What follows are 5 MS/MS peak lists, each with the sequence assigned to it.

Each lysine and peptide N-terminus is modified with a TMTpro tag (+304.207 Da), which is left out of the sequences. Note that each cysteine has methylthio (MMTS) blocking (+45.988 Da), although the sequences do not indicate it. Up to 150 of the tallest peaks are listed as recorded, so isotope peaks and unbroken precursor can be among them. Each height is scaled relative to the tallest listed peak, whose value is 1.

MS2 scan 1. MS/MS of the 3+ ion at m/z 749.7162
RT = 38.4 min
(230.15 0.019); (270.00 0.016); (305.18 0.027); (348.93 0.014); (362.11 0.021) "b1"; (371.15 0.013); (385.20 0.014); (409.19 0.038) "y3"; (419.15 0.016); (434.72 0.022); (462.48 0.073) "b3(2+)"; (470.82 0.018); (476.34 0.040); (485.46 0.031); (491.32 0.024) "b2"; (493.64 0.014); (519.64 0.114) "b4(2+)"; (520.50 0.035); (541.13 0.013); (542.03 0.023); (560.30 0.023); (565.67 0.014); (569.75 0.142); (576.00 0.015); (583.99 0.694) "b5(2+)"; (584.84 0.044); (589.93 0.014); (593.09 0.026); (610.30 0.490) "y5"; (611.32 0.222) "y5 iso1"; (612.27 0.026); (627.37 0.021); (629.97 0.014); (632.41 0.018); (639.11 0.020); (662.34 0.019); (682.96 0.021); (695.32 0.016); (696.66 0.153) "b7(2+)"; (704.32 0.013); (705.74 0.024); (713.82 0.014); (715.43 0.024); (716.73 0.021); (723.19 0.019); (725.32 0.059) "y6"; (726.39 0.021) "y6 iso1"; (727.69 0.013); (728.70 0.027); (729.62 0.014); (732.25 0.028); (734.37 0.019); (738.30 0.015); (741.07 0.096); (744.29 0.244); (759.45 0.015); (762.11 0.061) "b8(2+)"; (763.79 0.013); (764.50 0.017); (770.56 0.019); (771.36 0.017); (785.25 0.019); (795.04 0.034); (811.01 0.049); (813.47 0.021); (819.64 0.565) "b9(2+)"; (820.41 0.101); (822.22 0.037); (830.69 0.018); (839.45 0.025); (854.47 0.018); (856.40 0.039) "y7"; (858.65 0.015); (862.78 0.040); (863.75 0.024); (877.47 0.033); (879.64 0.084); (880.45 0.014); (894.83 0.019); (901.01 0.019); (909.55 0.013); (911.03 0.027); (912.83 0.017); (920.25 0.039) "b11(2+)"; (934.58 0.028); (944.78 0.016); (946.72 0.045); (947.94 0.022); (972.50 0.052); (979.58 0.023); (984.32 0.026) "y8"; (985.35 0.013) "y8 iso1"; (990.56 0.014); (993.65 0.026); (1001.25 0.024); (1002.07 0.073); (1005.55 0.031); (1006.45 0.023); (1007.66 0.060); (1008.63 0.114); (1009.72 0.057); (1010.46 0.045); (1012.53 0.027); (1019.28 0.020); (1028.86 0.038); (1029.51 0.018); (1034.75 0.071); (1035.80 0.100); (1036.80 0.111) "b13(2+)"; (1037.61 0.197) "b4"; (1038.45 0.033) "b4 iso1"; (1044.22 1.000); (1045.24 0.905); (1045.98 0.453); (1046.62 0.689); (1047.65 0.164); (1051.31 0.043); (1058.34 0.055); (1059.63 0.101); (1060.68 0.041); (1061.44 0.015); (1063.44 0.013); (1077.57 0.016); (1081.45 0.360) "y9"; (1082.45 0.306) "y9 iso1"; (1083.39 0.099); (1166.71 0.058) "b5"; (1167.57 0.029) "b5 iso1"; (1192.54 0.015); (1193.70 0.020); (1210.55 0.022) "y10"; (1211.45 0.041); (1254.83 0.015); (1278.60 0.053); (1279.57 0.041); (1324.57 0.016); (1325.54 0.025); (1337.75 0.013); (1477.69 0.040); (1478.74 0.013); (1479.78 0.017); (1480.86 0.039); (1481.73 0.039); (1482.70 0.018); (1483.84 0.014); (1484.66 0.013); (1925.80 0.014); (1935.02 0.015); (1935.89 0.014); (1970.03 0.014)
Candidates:
* GEKNEPQMDSNYAR (confidence 99%)
Modified residues: only the fixed ones; Chemical formula: C82[13C]14H153N23[15N]4O32S; Protein: Myocardin-related transcription factor B (MRTFB, Q9ULH7)

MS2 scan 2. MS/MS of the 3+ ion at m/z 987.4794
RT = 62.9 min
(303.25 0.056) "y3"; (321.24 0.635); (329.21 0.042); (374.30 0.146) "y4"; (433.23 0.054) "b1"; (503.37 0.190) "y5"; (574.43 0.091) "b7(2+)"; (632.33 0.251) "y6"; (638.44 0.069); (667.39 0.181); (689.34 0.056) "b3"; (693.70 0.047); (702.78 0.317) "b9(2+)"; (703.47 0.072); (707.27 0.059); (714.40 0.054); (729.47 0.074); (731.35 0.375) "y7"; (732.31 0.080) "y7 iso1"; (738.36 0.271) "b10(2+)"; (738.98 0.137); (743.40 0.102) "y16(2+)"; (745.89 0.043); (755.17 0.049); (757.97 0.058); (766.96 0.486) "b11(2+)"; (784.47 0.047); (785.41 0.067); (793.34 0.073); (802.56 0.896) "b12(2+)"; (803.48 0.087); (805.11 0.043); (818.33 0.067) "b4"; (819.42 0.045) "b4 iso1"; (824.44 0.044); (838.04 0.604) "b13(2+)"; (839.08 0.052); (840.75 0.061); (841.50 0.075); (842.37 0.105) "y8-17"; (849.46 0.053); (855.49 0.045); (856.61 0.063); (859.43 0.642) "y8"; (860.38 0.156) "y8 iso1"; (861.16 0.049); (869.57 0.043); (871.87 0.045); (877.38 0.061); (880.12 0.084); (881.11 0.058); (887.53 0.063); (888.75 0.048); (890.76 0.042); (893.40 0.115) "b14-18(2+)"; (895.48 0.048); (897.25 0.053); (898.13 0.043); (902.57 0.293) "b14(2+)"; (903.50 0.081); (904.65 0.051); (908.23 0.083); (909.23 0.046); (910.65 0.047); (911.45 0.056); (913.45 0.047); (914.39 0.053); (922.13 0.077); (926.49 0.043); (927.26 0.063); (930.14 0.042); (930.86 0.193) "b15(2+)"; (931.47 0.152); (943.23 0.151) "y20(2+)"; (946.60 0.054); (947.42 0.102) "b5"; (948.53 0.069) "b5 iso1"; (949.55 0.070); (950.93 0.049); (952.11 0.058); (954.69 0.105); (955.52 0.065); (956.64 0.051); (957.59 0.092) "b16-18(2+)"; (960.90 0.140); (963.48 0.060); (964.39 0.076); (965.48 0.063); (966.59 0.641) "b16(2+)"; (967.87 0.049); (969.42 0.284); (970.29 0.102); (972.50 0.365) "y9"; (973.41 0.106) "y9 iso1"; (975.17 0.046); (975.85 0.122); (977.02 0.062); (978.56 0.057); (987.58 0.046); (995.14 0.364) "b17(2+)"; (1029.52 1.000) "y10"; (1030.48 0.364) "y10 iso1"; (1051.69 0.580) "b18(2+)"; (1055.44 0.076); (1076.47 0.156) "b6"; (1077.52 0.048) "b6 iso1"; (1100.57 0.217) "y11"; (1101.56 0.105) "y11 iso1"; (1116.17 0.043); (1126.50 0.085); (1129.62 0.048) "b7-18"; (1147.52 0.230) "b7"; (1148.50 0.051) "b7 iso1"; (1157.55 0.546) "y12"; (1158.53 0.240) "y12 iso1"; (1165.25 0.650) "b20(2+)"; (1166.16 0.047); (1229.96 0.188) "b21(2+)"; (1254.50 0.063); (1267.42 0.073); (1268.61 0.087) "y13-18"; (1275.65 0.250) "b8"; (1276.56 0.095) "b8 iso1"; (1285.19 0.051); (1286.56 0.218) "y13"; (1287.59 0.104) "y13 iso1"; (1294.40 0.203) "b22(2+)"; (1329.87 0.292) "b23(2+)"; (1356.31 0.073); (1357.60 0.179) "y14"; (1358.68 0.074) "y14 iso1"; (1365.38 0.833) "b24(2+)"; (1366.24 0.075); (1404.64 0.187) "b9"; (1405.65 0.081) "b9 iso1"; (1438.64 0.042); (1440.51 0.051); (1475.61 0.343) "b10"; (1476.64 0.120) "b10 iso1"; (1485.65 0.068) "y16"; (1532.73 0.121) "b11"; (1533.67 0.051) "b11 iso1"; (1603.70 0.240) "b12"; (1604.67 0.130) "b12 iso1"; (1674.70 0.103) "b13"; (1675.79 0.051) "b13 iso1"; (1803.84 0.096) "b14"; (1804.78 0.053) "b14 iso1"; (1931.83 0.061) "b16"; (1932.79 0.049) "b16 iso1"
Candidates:
* QQQEEEAQEAGAAEGAGLQVEEAAGR (confidence 99%)
Modified residues: only the fixed ones; Chemical formula: C114[13C]7H195N35[15N]2O49; Protein: Reticulophagy regulator 1 (RETREG1, Q9H6L5)

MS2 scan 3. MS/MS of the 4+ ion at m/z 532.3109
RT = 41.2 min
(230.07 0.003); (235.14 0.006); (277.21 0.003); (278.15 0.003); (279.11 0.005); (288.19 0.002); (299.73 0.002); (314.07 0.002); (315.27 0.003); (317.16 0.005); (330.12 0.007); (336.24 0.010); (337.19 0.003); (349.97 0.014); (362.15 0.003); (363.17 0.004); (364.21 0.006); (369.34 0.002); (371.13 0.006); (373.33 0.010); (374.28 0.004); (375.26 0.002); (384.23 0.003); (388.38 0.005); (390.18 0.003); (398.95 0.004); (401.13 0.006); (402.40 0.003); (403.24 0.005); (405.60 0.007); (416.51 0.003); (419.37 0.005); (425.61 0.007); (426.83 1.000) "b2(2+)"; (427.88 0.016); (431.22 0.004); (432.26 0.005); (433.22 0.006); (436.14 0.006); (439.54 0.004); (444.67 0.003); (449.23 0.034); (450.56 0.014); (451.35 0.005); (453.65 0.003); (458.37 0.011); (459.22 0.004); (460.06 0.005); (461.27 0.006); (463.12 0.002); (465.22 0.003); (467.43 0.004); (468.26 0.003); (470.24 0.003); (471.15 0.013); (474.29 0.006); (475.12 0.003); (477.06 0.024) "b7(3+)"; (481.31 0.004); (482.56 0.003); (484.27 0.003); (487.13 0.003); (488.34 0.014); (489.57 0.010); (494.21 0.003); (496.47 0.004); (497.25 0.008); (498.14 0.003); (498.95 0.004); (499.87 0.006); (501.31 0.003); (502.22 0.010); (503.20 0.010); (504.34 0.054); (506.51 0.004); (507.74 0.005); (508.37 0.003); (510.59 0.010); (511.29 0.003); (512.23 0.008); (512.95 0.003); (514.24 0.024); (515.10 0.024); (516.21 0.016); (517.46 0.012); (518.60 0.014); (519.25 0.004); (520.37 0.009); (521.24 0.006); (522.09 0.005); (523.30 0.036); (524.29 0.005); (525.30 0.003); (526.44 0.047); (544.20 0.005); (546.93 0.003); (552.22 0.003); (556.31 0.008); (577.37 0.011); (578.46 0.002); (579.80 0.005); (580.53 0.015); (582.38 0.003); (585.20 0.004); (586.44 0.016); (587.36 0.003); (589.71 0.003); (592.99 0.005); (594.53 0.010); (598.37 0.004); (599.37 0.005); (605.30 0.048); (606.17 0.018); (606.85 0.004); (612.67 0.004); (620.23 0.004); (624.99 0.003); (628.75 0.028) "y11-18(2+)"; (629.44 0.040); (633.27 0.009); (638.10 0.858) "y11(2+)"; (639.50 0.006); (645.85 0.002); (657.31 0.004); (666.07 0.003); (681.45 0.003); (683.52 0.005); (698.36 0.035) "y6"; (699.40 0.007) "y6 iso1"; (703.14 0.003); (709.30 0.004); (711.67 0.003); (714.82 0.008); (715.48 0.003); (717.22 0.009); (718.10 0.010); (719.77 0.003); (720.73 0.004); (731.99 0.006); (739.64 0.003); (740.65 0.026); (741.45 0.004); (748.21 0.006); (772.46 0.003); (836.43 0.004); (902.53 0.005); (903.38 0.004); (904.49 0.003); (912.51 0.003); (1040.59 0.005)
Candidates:
* KDPHQTLPLDTPR (confidence 90%)
Modified residues: only the fixed ones; Chemical formula: C82[13C]14H158N22[15N]4O27; Protein: Pleckstrin homology domain-containing family A member 6 (PLEKHA6, Q9Y2H5)

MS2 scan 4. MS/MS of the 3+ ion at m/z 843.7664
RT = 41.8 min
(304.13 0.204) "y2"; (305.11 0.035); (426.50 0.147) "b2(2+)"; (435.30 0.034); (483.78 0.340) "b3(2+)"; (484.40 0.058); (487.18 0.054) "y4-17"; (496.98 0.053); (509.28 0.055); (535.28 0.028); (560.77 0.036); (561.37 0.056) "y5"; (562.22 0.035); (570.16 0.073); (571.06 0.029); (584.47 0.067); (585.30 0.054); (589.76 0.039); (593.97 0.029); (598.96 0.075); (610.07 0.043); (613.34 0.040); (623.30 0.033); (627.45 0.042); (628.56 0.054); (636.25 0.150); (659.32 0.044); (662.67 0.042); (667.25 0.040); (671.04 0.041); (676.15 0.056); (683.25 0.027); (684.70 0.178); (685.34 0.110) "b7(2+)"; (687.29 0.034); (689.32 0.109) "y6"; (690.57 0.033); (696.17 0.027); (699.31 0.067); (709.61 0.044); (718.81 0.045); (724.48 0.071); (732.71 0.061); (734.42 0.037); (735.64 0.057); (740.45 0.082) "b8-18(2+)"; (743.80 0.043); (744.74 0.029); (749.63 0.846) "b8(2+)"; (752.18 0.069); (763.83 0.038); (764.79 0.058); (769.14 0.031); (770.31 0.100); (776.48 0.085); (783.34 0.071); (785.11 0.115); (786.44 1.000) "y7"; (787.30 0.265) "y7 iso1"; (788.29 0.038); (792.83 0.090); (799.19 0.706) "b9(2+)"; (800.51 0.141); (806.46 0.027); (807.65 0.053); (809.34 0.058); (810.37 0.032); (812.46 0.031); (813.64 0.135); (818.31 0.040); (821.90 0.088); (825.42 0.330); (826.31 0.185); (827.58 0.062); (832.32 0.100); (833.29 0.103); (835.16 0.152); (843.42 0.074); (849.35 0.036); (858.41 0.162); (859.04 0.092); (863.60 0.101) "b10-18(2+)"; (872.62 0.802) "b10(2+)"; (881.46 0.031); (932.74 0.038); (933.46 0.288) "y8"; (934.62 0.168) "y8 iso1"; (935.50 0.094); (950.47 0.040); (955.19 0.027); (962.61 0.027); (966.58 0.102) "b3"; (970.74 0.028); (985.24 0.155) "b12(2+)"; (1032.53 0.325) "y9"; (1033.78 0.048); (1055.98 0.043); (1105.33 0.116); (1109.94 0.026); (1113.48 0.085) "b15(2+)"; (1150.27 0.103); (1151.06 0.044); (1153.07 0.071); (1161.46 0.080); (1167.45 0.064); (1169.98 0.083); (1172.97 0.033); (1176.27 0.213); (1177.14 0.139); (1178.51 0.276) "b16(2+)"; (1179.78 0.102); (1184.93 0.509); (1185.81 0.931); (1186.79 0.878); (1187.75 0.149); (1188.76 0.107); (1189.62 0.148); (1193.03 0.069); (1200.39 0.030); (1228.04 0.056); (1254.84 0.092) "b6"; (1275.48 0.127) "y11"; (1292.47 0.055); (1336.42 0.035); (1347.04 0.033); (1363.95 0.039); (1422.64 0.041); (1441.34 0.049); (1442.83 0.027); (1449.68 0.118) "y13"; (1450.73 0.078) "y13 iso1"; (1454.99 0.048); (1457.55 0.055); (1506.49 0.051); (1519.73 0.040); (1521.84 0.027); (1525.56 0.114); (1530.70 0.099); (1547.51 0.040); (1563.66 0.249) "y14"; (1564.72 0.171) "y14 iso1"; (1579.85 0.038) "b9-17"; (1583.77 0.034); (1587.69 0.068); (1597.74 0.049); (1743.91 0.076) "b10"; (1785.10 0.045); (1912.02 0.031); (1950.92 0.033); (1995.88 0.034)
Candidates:
* NKDNSSNEVFPQGAEER (confidence 99%)
Modified residues: only the fixed ones; Chemical formula: C94[13C]14H171N27[15N]4O38; Protein: Vezatin (VEZT, Q9HBM0)

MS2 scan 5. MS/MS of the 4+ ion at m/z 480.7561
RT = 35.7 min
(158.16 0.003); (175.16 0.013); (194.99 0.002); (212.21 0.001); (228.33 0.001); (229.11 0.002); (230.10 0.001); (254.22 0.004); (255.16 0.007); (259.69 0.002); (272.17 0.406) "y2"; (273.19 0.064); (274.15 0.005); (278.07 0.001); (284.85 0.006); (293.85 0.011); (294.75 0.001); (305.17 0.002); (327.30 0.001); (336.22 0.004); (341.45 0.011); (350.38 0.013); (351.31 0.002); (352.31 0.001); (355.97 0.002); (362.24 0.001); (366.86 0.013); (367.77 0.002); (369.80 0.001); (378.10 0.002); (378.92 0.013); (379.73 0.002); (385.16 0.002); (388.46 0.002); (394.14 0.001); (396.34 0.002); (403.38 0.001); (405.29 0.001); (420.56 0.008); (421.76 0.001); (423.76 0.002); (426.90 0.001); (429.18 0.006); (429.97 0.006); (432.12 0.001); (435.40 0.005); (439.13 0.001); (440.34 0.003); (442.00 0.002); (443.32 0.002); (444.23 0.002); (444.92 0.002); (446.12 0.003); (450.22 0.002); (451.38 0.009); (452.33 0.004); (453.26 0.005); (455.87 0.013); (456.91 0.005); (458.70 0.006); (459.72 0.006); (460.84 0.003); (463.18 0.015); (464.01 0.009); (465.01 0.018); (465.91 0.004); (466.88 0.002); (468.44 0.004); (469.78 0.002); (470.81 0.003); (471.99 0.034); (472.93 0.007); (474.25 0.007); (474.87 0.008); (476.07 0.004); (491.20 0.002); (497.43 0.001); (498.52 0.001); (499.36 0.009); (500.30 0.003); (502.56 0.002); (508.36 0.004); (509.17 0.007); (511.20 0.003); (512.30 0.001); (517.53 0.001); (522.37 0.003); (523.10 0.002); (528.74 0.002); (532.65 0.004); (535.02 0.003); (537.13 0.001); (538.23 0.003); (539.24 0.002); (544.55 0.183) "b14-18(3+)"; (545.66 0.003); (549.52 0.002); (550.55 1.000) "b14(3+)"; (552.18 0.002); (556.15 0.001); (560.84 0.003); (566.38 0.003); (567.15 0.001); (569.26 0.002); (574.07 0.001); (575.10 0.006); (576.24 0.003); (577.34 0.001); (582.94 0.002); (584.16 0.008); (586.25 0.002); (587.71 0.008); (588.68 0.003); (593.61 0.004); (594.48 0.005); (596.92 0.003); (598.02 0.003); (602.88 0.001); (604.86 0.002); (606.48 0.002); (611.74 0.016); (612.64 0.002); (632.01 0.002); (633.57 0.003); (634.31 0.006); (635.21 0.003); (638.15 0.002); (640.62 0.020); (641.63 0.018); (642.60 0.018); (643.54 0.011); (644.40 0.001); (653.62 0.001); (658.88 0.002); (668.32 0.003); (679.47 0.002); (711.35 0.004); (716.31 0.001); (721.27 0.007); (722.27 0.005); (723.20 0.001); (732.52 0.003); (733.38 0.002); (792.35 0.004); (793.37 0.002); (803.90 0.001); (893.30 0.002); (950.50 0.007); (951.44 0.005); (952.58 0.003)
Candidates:
* GHSLGTASGNPHLDPR (confidence 90%)
Modified residues: only the fixed ones; Chemical formula: C75[13C]7H131N25[15N]2O26; Protein: Deubiquitinating protein VCPIP1 (VCPIP1, Q96JH7)

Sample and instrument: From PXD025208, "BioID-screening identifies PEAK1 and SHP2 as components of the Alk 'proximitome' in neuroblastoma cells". Sample origin: Homo sapiens. The study used BioID proximity labelling to identify proteins near the receptor tyrosine kinase ALK in neuroblastoma cells. Cells expressing inducible ALK-BirA* fusions were stimulated with ALKAL ligands with or without the ALK inhibitor lorlatinib. Biotinylated proteins were pulled down and quantified by TMT multiplexing. Recorded for this sample: strain: neuroblastoma cell line expressing inducible ALK-BirA*; material: cells; extract: streptavidin pull-down of biotinylated proteins. Protein digestion was performed with trypsin. Instrument: Orbitrap Fusion Lumos (fragmentation by CID). Fragment tolerance: 0.5 m/z.